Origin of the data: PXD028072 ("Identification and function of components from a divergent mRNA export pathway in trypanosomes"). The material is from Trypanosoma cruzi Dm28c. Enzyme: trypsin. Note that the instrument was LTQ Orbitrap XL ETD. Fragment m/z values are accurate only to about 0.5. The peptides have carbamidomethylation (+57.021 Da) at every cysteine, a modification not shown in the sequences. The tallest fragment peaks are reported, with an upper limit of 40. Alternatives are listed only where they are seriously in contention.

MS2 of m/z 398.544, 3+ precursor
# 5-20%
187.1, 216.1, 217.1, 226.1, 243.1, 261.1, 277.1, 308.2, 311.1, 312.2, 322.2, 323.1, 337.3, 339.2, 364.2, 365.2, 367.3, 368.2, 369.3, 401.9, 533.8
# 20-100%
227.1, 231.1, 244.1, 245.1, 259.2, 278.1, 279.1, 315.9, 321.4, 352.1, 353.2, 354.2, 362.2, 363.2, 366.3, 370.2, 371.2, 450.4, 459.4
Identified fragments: 315.9 -> y5²⁺, 366.3 -> y6²⁺, 401.9 -> y7²⁺, 459.4 -> y8²⁺, 277.1 -> b2, 339.2 -> b6²⁺, 259.2 -> y4²⁺ or b2-H2O
Sequences that fit:
- EFDATLDKVR	probable, 95%
Modified residues: none; Share of listed intensity explained: 23%; Species: Trypanosoma cruzi; Precursor neutral mass: 1192.610 Da; Residues the ladder does not order: E1-F2, D7-R10